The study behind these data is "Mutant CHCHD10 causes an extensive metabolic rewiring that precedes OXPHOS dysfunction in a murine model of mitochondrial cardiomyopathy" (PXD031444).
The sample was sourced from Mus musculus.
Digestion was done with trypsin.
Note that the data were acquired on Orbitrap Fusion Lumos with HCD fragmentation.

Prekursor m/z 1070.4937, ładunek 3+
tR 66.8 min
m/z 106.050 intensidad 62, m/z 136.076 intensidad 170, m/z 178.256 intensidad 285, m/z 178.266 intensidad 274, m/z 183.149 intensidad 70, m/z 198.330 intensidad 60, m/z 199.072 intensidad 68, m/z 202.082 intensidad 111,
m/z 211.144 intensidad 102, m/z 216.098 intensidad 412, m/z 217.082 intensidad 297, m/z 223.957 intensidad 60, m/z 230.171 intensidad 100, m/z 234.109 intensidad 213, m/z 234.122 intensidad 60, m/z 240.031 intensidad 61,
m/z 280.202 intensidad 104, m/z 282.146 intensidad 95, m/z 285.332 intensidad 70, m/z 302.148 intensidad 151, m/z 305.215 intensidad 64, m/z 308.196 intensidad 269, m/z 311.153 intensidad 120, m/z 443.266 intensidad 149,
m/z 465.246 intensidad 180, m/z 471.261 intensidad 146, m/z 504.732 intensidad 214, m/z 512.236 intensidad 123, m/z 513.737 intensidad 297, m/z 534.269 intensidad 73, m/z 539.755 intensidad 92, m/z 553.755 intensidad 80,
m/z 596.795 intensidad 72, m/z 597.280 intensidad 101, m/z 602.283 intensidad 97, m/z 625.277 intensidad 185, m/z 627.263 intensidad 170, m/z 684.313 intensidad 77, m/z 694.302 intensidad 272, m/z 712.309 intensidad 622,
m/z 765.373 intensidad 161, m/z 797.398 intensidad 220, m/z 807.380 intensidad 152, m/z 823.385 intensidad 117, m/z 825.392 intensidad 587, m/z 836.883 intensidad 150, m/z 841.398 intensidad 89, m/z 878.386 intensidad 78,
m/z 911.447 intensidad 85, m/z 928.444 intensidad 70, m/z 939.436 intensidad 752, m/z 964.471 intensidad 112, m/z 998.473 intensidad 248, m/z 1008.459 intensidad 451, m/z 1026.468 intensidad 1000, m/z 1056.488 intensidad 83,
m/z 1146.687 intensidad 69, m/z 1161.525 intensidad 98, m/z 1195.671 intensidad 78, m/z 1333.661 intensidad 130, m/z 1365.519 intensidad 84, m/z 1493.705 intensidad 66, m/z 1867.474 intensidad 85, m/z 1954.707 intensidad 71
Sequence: [TMTpro]-C[Carbamidomethyl]C[Carbamidomethyl]SINSPPLYC[Carbamidomethyl]SSQIDAEM[Oxidation]IDTLQS
How sure: 90%
Modifications: a TMTpro tag on the N-terminus, carbamidomethylation on C1, carbamidomethylation on C2, carbamidomethylation on C11 and oxidation on M19
Molecular formula: C126[13C]7H214N32[15N]2O49S4
Intensity explained: 64%
Bonds covered: 10 of 24
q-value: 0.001
Protein match: Vitamin D-binding protein (Gc, P21614)
Protein positions: 452-476
Neutral mass: 3208.459 Da
Explained peaks: y_1 = 106.050, Imm-Y = 136.076, internal PL-28 = 183.149, internal NS = 202.082, internal PL = 211.144, y_2-18 = 216.098, y_2-17 = 217.082, y_2 = 234.109, internal SPP = 282.146, tag ion = 305.215, internal PPL = 308.196, b_1 = 465.246, internal PPLY = 471.261, a_2 = 597.280, b_2 = 625.277, a_3 = 684.313, b_3-18 = 694.302, b_3 = 712.309, a_4 = 797.398, b_4-18 = 807.380, y_7 = 823.385, b_4 = 825.392, a_5 = 911.447, b_5 = 939.436, a_6 = 998.473, b_6-18 = 1008.459, b_6 = 1026.468, b_9 = 1333.661